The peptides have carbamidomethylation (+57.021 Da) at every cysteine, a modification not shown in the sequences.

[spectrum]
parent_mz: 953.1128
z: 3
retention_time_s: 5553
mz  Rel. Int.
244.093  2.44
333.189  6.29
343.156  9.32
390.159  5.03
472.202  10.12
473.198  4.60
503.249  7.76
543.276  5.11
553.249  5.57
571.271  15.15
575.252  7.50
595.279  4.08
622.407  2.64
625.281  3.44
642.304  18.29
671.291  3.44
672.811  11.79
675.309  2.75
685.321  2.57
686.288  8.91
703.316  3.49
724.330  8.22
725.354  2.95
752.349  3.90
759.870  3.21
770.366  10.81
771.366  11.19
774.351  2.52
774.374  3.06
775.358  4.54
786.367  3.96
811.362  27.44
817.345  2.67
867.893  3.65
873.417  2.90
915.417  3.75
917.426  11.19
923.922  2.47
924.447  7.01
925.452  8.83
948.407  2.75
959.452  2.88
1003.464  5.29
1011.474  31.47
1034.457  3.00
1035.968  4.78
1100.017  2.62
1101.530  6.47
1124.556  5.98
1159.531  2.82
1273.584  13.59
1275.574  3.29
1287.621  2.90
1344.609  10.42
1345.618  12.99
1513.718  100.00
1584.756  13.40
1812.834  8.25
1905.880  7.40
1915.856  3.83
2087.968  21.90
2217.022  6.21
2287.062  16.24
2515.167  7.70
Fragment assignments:
b2	244.093
y2	333.189
b3	343.156
b4	472.202
int(PEYL)	503.249
a5	543.276
b5	571.271
y4	595.279
b6-NH3	625.281
b6	642.304
y5	724.330
b7-H2O	752.349
b7	770.366
y6	811.362
b8	917.426
y7	924.447
y8	1011.474
y17-NH3++	1035.968
y18-NH3++	1100.017
y9	1124.556
b10	1159.531
b11	1273.584
y10	1287.621
b12	1344.609
b12 M+1	1345.618
y12	1513.718
y13	1584.756
y15	1812.834
b17-H2O	1915.856
y17	2087.968
y19	2287.062
y21	2515.167
Peptide candidates:
- NEVEVAQFQNNAPEYLSLSEDFWK | near certain
Mods: none
Backbone bonds with an ion: 19 of 23
Precursor neutral mass: 2856.317 Da

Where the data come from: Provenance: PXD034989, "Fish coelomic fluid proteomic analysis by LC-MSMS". Protein digestion was performed with trypsin. Acquisition instrument: timsTOF Pro.